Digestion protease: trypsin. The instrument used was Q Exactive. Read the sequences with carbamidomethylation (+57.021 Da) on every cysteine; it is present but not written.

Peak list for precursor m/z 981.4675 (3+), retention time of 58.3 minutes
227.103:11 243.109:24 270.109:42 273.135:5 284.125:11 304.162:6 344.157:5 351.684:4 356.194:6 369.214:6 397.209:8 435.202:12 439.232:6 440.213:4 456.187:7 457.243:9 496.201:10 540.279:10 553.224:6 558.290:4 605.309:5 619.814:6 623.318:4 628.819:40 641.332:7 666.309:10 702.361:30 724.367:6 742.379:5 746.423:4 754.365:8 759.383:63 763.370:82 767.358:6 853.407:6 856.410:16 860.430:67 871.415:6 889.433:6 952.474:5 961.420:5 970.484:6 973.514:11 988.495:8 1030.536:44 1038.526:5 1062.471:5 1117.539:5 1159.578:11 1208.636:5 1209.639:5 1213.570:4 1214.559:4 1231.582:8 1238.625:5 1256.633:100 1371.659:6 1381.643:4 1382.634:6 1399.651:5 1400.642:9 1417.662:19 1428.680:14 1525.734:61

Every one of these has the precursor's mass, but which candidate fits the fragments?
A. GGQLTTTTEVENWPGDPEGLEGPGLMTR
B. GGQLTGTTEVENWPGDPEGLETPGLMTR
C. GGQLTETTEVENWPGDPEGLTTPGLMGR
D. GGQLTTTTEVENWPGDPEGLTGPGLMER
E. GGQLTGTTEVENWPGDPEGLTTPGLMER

Answer D: GGQLTTTTEVENWPGDPEGLTGPGLMER. Count the b and y ions that match: 20 for A, 3 for B, 4 for C, 26 for D and 8 for E.

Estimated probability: 99%
Annotation:
1256.633,y12
763.370,y15++
860.430,y8
759.383,y7
1525.734,y15
1030.536,y10
270.109,internal PGD
628.819,y12++
702.361,y6
243.109,b3
1417.662,b13
856.410,y16++
1428.680,y14
435.202,y3
1159.578,y11
973.514,y9
284.125,internal PEG
227.103,internal PE
496.201,internal PGDPE
540.279,b6-H2O
457.243,b5
1400.642,b13-NH3
754.365,y15-H2O++
397.209,internal PEGL
1231.582,b12
988.495,b10
456.187,internal WPGD
641.332,b7-H2O
871.415,b9-H2O
1371.659,y13
356.194,b4
889.433,b9
369.214,internal LTGP
619.814,y12-H2O++
970.484,b10-H2O
439.232,b5-H2O
553.224,internal PGDPEG
304.162,y2
742.379,b8-H2O
1117.539,b11
605.309,y5
1399.651,b13-H2O
1238.625,y12-H2O
1214.559,b12-NH3
558.290,b6
351.684,y6++
440.213,b5-NH3
1213.570,b12-H2O